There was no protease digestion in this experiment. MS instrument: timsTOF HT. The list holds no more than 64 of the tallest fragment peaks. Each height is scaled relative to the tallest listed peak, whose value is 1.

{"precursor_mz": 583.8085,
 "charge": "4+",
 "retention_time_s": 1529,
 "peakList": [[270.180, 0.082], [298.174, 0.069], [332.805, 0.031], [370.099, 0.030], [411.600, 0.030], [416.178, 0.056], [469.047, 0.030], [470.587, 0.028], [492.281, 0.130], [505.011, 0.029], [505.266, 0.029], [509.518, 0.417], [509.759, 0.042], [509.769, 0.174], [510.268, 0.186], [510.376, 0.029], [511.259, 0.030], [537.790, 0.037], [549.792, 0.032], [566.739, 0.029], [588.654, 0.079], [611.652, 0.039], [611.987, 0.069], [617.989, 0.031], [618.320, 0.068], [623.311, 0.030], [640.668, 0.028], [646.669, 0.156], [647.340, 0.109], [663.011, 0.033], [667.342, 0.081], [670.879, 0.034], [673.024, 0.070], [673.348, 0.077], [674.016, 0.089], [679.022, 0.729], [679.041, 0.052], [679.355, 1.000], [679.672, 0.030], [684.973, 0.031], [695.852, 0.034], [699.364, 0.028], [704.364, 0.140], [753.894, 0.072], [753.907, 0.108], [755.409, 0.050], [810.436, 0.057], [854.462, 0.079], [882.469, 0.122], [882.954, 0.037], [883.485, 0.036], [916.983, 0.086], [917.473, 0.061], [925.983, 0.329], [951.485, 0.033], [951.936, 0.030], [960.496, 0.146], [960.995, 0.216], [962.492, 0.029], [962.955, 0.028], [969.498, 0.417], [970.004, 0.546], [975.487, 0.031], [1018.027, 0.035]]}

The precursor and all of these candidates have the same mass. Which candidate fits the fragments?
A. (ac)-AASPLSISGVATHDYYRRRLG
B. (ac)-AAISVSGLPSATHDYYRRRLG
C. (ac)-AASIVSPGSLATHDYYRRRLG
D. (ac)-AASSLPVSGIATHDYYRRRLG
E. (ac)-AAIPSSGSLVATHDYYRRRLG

Option E, (ac)-AAIPSSGSLVATHDYYRRRLG. Totals of matched b and y ions: 8 for A, 7 for B, 4 for C, 6 for D and 14 for E.

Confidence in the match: 99%
Interpreted peaks: y7++ at 492.28, y8++ at 549.79, y9++ at 618.32, y11++ at 704.36, y12++ at 753.89, y13++ at 810.44, y15++ at 882.47, y15+++ at 588.65, y16++ at 925.98, y17++ at 969.50, y17+++ at 646.67, y18++ at 1018.03, y18+++ at 679.02, y18++++ at 509.52, y19++++ at 537.79, b3 at 298.17, y11-NH3++ at 695.85, y16-H2O++ at 916.98, y16-NH3++ at 917.47, y17-H2O++ at 960.50, y17-NH3++ at 961.00, a3 at 270.18, int PSSGS at 416.18, y18++++ 13C at 509.77, y18+++ 13C at 679.36, y17++ 13C at 970.00